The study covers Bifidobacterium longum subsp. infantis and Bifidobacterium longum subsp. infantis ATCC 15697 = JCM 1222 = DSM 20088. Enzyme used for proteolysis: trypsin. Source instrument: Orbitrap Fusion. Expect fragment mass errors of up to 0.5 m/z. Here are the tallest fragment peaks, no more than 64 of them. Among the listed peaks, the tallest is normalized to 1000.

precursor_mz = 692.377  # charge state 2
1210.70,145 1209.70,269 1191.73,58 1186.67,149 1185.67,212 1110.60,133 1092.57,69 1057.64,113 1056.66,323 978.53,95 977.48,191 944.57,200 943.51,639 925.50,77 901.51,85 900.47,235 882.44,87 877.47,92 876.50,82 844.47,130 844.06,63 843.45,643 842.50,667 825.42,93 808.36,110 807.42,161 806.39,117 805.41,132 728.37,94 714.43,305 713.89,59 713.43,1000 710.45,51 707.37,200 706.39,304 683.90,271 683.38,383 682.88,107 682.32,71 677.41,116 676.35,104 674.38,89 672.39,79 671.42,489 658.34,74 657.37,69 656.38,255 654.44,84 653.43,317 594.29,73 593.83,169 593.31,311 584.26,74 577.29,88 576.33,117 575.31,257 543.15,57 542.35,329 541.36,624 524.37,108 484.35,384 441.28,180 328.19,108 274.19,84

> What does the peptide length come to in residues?
13 residues long.

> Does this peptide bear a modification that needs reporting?
No, nothing to report.

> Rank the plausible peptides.
1. VVELTEGDGPIVR, 99%

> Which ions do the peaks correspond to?
274.19 y2
484.35 y4
541.36 y5
656.38 y6
713.43 y7
842.50 y8
943.51 y9
1056.66 y10
1185.67 y11
593.31 y11^2+
328.19 b3
441.28 b4
671.42 b6
728.37 b7
900.47 b9
1110.60 b11
1209.70 b12
925.50 y9-18
584.26 y11-18^2+
653.43 b6-18
710.45 b7-18
882.44 b9-18
1092.57 b11-18
1191.73 b12-18
524.37 b5-18 or y5-17
825.42 b8-18 or y8-17
683.38 parent-18^2+
654.44 b6-18 isotope
657.37 y6 isotope
672.39 b6 isotope
901.51 b9 isotope
944.57 y9 isotope
1057.64 y10 isotope
1186.67 y11 isotope
1210.70 b12 isotope

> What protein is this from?
Peptidyl-prolyl cis-trans isomerase (Blon_1777, B7GTE3, Bifidobacterium longum), residues 31 to 43.

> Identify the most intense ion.
m/z: 713.43 | Ion: y7 | Description: the last 7 residues (GDGPIVR), charge 1+